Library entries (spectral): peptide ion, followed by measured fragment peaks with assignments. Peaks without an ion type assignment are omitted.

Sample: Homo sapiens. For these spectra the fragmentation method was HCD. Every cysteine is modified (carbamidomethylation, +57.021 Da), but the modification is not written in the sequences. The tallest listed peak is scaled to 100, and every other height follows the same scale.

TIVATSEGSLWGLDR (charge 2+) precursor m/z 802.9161
[143.118,9.9] = int VA-CO,
[159.091,41.6] = immonium W,
[171.113,12.3] = int VA,
[173.092,6.7] = int AT,
[175.119,27.3] = y1,
[185.164,7.3] = int IV-CO,
[187.144,100.0] = a2,
[201.123,20.3] = int SL,
[213.159,9.3] = int IV,
[215.139,98.3] = b2,
[229.117,9.7] = int LD,
[254.149,9.8] = int VAT-H2O,
[272.159,7.7] = int VAT,
[290.145,7.9] = y2,
[296.197,7.1] = b3-H2O,
[314.207,30.8] = b3,
[385.243,9.9] = b4,
[460.251,21.1] = y4,
[646.328,23.3] = y5,
[759.416,10.3] = y6,
[846.442,12.7] = y7,
[903.469,46.6] = y8,
[1032.505,25.0] = y9,
[1119.543,43.8] = y10,
[1220.590,44.7] = y11,
[1273.609,8.7] = y12-H2O,
[1291.626,47.5] = y12,
[1390.700,29.2] = y13
Certainty: 99%

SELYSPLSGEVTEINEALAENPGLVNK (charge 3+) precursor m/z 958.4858
[129.103,5.5] = y1-H2O,
[136.076,18.6] = immonium Y,
[147.114,4.6] = y1,
[155.082,5.2] = int PG,
[187.072,8.5] = int GE,
[189.088,8.5] = a2,
[201.088,5.2] = int EA,
[217.083,44.8] = b2,
[244.093,20.5] = int NE,
[244.131,6.5] = y2-NH3,
[251.104,5.4] = int YS,
[261.157,36.7] = y2,
[268.167,7.0] = int PGL,
[269.126,4.3] = int NPG,
[315.130,16.7] = int NEA,
[330.166,47.2] = b3,
[360.225,21.3] = y3,
[364.186,5.5] = int LYS,
[428.213,5.2] = int INEA,
[493.228,16.2] = b4,
[562.253,7.4] = b5-H2O,
[580.263,22.6] = b5,
[627.384,100.0] = y6,
[741.423,43.0] = y7,
[852.457,5.6] = y8-H2O,
[870.470,45.1] = y8,
[941.511,63.7] = y9,
[1054.592,50.9] = y10,
[1125.631,22.2] = y11
Certainty: 99%